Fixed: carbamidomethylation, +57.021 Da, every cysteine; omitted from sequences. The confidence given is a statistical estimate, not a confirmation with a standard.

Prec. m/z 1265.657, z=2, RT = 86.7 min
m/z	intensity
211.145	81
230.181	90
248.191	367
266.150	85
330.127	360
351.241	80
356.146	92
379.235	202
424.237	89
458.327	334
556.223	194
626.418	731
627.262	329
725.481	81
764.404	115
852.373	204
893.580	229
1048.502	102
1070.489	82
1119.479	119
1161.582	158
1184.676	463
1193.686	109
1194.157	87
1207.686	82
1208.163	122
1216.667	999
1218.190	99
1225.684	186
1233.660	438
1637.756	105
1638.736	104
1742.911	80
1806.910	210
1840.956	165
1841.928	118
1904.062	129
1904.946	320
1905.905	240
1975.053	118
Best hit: R(+6.02)S(+79.97)PEAPQPVIAM(+15.99)EEPAVPAPLPK(+4.03) [confident]
Modified residues: a heavy SILAC label on R1, phosphorylation on S2, oxidation on M12 and a SILAC label on K23
Elemental formula: C103[13C]6H175[2H]4N28O36PS
Bonds covered: 11 of 22
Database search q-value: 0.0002
Protein: Hematopoietic lineage cell-specific protein (HCLS1, P14317)
Protein's organism: Homo sapiens
Neutral mass: 2529.299 Da
Peak identities:
211.145	81	PL internal
230.181	90	y2-H2O
248.191	367	y2
266.150	85	PAP internal
330.127	360	b2
351.241	80	?
356.146	92	EEP internal
379.235	202	PAPL internal
424.237	89	?
458.327	334	y4
556.223	194	b4
626.418	731	y6
627.262	329	b5
725.481	81	y7
764.404	115	?
852.373	204	b7
893.580	229	y9
1048.502	102	b9
1070.489	82	?
1119.479	119	?
1161.582	158	b10
1184.676	463	?
1193.686	109	?
1194.157	87	?
1207.686	82	?
1208.163	122	?
1216.667	999	precursor-H3PO4++
1218.190	99	?
1225.684	186	?
1233.660	438	precursor-CH4SO++
1637.756	105	b14
1638.736	104	?
1742.911	80	?
1806.910	210	b17-H3PO4
1840.956	165	?
1841.928	118	?
1904.062	129	y18
1904.946	320	?
1905.905	240	?
1975.053	118	?

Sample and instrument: Species: Homo sapiens. Sample details: strain: Jurkat (CD22BBz CAR clone) co-incubated with NALM6; material: cells; time: 15 min co-incubation; extract: phosphopeptides (TiO2 and Fe-NTA enrichment); fraction: high pH fraction 6. Protease for the digest: trypsin. Peptides were fragmented with HCD and the spectra were recorded on Q Exactive HF-X.